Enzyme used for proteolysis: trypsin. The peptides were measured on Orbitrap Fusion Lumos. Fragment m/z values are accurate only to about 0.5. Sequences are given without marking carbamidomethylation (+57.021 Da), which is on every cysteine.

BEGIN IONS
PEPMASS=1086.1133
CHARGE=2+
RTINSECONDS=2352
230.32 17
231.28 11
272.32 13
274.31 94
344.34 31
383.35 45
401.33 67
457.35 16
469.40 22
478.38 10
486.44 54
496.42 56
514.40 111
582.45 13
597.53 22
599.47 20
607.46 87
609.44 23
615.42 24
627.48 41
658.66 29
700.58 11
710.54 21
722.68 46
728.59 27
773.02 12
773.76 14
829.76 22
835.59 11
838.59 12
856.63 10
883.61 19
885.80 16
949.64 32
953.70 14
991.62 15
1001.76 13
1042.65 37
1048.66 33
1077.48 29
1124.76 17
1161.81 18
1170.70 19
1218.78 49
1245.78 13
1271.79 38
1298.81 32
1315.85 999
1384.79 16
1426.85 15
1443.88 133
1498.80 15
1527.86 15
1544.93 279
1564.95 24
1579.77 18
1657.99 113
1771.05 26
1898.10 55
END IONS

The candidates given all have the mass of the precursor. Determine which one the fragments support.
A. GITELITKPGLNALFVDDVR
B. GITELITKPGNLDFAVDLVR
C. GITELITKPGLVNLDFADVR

C, GITELITKPGLVNLDFADVR. Tally of matched b and y ions: 24 for A, 25 for B and 27 for C.

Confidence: 0.90
Fragment ions: 272.32 = b(3) | 274.31 = y(2) | 383.35 = b(4)-H2O | 401.33 = b(4) | 486.44 = a(5) | 496.42 = b(5)-H2O | 514.40 = b(5) | 607.46 = y(5) | 609.44 = b(6)-H2O | 627.48 = b(6) | 658.66 = y(12) 2+ | 710.54 = b(7)-H2O | 722.68 = y(13) 2+ | 728.59 = b(7) | 829.76 = y(15) 2+ | 835.59 = y(7) | 838.59 = b(8)-H2O | 856.63 = b(8) | 949.64 = y(8) | 953.70 = b(9) | 1048.66 = y(9) | 1218.78 = y(11) | 1298.81 = y(12)-NH3 | 1315.85 = y(12) | 1443.88 = y(13) | 1544.93 = y(14) | 1564.95 = b(15) | 1657.99 = y(15) | 1771.05 = y(16) | 1898.10 = b(18)